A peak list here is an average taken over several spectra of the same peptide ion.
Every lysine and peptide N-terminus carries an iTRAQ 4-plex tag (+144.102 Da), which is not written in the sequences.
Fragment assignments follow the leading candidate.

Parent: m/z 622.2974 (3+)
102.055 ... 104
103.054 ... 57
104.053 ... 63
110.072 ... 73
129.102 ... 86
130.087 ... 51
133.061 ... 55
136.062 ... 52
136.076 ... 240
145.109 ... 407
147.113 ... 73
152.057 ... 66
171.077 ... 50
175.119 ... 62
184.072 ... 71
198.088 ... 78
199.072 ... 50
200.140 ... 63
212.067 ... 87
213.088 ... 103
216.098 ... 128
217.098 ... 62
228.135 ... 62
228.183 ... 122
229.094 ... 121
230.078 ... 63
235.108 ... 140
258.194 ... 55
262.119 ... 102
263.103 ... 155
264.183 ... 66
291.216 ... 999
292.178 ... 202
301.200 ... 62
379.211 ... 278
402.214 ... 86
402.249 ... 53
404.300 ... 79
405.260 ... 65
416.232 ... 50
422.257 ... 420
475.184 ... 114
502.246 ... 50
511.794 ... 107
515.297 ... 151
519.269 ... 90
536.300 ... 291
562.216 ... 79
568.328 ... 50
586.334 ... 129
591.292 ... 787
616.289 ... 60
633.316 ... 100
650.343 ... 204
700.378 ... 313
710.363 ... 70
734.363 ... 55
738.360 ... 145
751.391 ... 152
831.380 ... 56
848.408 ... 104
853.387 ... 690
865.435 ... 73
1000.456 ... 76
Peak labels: 104.053 [immonium M] | 145.109 [whole tag] | 198.088 [internal NT-H2O] | 213.088 [internal PD] | 216.098 [internal NT] | 229.094 [internal NN] | 235.108 [internal DF-CO] | 262.119 [internal FN] | 263.103 [internal DF] | 264.183 [a1] | 291.216 [y1] | 292.178 [b1] | 379.211 [b2] | 422.257 [y2] | 475.184 [internal PDFD] | 519.269 [y3-NH3] | 536.300 [y3] | 591.292 [b4] | 616.289 [precursor-H2O^3+] | 633.316 [y4-NH3] | 650.343 [y4] | 710.363 [a5] | 734.363 [y5-NH3] | 738.360 [b5] | 751.391 [y5] | 848.408 [y6-NH3] | 853.387 [b6] | 865.435 [y6] | 1000.456 [b7]
Call: FSPDFDFNTNNMK, confident
Formula: C78[13C]6H121N19[15N]2O25S | Monoisotopic mass: 1863.8705 Da | Share of listed intensity explained: 68%

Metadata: Organism of origin: Plasmodium falciparum. These are HCD spectra.